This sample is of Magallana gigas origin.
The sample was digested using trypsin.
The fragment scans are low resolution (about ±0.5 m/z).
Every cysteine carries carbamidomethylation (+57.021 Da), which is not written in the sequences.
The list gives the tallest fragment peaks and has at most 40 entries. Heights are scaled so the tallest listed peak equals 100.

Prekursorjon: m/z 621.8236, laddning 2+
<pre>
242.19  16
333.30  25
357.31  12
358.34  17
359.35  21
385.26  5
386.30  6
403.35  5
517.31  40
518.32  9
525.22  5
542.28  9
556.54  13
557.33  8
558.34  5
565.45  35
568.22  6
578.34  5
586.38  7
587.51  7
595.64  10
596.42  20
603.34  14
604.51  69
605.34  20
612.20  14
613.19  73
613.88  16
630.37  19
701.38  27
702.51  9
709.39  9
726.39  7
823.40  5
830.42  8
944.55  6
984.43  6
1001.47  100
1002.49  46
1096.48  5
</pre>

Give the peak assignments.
{"403.35": "y3", "517.31": "y4", "630.37": "y5", "701.38": "y6", "830.42": "y7", "944.55": "y8", "1001.47": "y9", "565.45": "y10^2+", "242.19": "b2", "542.28": "b5", "726.39": "b7", "1096.48": "b10", "386.30": "y3-NH3", "984.43": "y9-NH3", "525.22": "b5-NH3", "709.39": "b7-NH3", "823.40": "b8-NH3", "518.32": "y4 isotope", "702.51": "y6 isotope", "1002.49": "y9 isotope"}

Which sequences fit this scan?
IQGNEALNQQK
How sure: 0.99

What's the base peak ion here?
The ion observed at m/z 1001.47 is y9. It represents the last 9 residues (GNEALNQQK), charge 1+.

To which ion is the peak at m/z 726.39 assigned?
m/z 726.39 is assigned as b7, that is, the first 7 residues (IQGNEAL), charge 1+.

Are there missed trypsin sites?
Zero.

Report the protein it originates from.
Stress-induced-phosphoprotein 1 (A0A8W8I6N1), residues 14 to 24 (not unique: other genes encoding it, 1).